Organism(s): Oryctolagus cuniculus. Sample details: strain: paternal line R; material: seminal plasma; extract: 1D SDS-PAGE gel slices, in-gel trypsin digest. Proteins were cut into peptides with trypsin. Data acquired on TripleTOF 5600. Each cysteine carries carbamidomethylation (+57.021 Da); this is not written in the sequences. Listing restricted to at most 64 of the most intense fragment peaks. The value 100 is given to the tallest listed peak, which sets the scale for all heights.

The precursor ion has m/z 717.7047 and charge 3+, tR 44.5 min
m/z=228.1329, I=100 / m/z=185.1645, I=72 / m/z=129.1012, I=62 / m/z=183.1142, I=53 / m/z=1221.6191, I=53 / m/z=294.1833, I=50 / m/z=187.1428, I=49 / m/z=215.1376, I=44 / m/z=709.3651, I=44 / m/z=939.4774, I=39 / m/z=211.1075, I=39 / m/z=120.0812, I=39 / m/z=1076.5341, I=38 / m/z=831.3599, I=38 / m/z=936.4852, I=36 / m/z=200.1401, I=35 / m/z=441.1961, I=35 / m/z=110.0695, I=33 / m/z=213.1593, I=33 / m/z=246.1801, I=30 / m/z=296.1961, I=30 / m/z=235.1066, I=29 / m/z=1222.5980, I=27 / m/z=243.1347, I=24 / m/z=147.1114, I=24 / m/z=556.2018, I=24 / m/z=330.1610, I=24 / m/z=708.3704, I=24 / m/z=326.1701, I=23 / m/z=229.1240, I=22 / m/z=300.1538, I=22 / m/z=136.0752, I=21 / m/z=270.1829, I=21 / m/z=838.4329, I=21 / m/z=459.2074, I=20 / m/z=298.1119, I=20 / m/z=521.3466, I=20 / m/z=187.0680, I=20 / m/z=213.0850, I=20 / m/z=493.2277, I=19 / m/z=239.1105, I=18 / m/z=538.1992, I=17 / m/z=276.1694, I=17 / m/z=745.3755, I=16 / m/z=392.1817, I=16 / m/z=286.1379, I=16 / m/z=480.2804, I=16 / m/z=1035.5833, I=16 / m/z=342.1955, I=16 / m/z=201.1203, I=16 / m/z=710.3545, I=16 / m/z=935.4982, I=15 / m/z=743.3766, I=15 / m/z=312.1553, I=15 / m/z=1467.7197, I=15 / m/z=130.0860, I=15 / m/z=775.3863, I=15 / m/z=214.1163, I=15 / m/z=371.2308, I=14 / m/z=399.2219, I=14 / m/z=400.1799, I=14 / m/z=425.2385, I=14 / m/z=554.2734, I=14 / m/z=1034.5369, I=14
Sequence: LNLETIDYLHTSDDFKVK, good, 90%
Chemical formula: C97H151N23O32
Measured neutral mass: 2150.092 Da
Annotation:
m/z=228.1329, I=100 <b2> / m/z=185.1645, I=72 <unassigned> / m/z=129.1012, I=62 <y1-18> / m/z=183.1142, I=53 <unassigned> / m/z=1221.6191, I=53 <unassigned> / m/z=294.1833, I=50 <unassigned> / m/z=187.1428, I=49 <unassigned> / m/z=215.1376, I=44 <unassigned> / m/z=709.3651, I=44 <unassigned> / m/z=939.4774, I=39 <y8> / m/z=211.1075, I=39 <b2-17> / m/z=120.0812, I=39 <Imm-F> / m/z=1076.5341, I=38 <y9> / m/z=831.3599, I=38 <unassigned> / m/z=936.4852, I=36 <unassigned> / m/z=200.1401, I=35 <a2> / m/z=441.1961, I=35 <unassigned> / m/z=110.0695, I=33 <Imm-H> / m/z=213.1593, I=33 <unassigned> / m/z=246.1801, I=30 <y2> / m/z=296.1961, I=30 <unassigned> / m/z=235.1066, I=29 <unassigned> / m/z=1222.5980, I=27 <unassigned> / m/z=243.1347, I=24 <unassigned> / m/z=147.1114, I=24 <y1> / m/z=556.2018, I=24 <unassigned> / m/z=330.1610, I=24 <unassigned> / m/z=708.3704, I=24 <unassigned> / m/z=326.1701, I=23 <unassigned> / m/z=229.1240, I=22 <unassigned> / m/z=300.1538, I=22 <unassigned> / m/z=136.0752, I=21 <Imm-Y> / m/z=270.1829, I=21 <unassigned> / m/z=838.4329, I=21 <y7> / m/z=459.2074, I=20 <int ETID> / m/z=298.1119, I=20 <unassigned> / m/z=521.3466, I=20 <y4> / m/z=187.0680, I=20 <unassigned> / m/z=213.0850, I=20 <unassigned> / m/z=493.2277, I=19 <int TIDY> / m/z=239.1105, I=18 <unassigned> / m/z=538.1992, I=17 <unassigned> / m/z=276.1694, I=17 <unassigned> / m/z=745.3755, I=16 <unassigned> / m/z=392.1817, I=16 <int IDY> / m/z=286.1379, I=16 <unassigned> / m/z=480.2804, I=16 <unassigned> / m/z=1035.5833, I=16 <unassigned> / m/z=342.1955, I=16 <unassigned> / m/z=201.1203, I=16 <unassigned> / m/z=710.3545, I=16 <unassigned> / m/z=935.4982, I=15 <unassigned> / m/z=743.3766, I=15 <unassigned> / m/z=312.1553, I=15 <unassigned> / m/z=1467.7197, I=15 <y12> / m/z=130.0860, I=15 <y1-17> / m/z=775.3863, I=15 <unassigned> / m/z=214.1163, I=15 <unassigned> / m/z=371.2308, I=14 <unassigned> / m/z=399.2219, I=14 <unassigned> / m/z=400.1799, I=14 <unassigned> / m/z=425.2385, I=14 <unassigned> / m/z=554.2734, I=14 <b5-17> / m/z=1034.5369, I=14 <unassigned>